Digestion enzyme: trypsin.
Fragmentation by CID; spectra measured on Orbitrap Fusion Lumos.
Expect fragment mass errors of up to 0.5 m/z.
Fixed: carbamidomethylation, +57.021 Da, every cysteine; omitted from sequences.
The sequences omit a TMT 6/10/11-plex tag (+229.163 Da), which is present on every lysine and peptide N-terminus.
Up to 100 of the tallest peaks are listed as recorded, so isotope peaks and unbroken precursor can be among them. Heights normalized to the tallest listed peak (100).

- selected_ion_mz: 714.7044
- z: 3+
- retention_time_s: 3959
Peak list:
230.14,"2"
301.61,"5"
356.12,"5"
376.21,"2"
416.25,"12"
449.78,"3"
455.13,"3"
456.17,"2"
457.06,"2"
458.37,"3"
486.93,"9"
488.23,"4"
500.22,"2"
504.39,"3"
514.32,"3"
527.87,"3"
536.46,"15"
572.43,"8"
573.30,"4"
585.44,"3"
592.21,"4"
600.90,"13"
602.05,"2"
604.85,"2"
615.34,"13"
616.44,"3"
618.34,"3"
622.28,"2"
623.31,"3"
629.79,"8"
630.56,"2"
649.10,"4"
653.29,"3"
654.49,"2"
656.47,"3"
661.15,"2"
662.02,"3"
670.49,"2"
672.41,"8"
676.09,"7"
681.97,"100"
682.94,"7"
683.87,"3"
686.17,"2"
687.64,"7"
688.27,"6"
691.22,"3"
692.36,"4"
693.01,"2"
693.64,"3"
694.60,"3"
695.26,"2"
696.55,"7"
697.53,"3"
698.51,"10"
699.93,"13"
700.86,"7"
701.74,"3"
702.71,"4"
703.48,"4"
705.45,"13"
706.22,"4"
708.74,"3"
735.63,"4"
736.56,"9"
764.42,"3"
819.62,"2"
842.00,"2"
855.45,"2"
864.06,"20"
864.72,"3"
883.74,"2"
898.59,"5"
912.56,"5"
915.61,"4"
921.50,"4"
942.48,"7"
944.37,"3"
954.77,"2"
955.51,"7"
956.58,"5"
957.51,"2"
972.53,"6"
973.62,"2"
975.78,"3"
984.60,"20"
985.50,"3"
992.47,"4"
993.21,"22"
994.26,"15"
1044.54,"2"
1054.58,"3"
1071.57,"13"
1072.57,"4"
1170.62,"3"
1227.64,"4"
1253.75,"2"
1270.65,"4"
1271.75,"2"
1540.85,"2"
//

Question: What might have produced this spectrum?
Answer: ADAQTPEEVGPSEASLRR
Estimated probability: 0.99

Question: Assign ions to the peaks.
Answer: y8 915.61; y9 972.53; y9^2 486.93; y10^2 536.46; y11^2 600.90; y14^2 764.42; y16^2 864.06; y17^2 921.50; b2 416.25; b4 615.34; b7 942.48; b9 1170.62; b10 1227.64; b13 1540.85; b17^2 984.60; y4-NH3 514.32; y9-NH3 955.51; b8 or y10 1071.57; b4 13C 616.44; y9 13C 973.62